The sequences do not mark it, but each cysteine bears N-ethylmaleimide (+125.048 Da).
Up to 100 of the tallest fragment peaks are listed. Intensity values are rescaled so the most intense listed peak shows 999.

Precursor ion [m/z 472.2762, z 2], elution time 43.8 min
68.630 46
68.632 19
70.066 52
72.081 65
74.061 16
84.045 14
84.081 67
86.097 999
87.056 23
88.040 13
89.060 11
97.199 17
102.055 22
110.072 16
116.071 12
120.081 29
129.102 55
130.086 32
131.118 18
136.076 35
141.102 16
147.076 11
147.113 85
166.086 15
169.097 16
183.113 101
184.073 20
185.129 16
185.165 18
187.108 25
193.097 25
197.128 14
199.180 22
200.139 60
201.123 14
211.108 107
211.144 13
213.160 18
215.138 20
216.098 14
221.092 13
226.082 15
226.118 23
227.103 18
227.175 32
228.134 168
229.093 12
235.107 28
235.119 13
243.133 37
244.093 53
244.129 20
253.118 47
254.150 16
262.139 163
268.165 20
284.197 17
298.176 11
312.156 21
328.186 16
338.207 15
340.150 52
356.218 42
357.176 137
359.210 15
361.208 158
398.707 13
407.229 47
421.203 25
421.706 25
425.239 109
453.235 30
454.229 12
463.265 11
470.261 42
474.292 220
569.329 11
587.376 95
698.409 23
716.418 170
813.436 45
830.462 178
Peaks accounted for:
m/z 72.081: imm(V)
m/z 84.045: imm(E-H2O)
m/z 84.081: imm(K-NH3)
m/z 86.097: imm(L/I)
m/z 87.056: imm(N)
m/z 88.040: imm(D)
m/z 102.055: imm(E)
m/z 129.102: y1-H2O
m/z 130.086: y1-NH3
m/z 147.113: y1
m/z 185.165: int IV-CO
m/z 199.180: int II-CO
m/z 200.139: a2
m/z 211.108: b2-NH3
m/z 213.160: int IV
m/z 215.138: int EI-CO
m/z 216.098: int NE-CO
m/z 226.082: int NE-H2O
m/z 227.175: int II
m/z 228.134: b2
m/z 243.133: int EI
m/z 244.093: int NE
m/z 244.129: y2-H2O
m/z 262.139: y2
m/z 328.186: int IVD
m/z 338.207: int EII-H2O
m/z 340.150: b3-NH3
m/z 356.218: int EII
m/z 357.176: b3
m/z 361.208: y3
m/z 453.235: b4-NH3
m/z 470.261: b4
m/z 474.292: y4
m/z 587.376: y5
m/z 698.409: y6-H2O
m/z 716.418: y6
m/z 813.436: y7-NH3
m/z 830.462: y7
Candidate sequences:
1. LNEIIVDK	0.99
Modified residues: none
Calculated mass: 942.5386 Da
Share of listed intensity explained: 76%
Cleavages seen: 7 of 7
Precursor neutral mass: 942.538 Da
Cleavage: one end was not made by the enzyme
Order not shown by the fragments: none

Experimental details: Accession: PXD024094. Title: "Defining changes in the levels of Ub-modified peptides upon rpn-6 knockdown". Taxonomy: Caenorhabditis elegans. Proteolysis: trypsin. These are HCD spectra acquired on Q Exactive HF.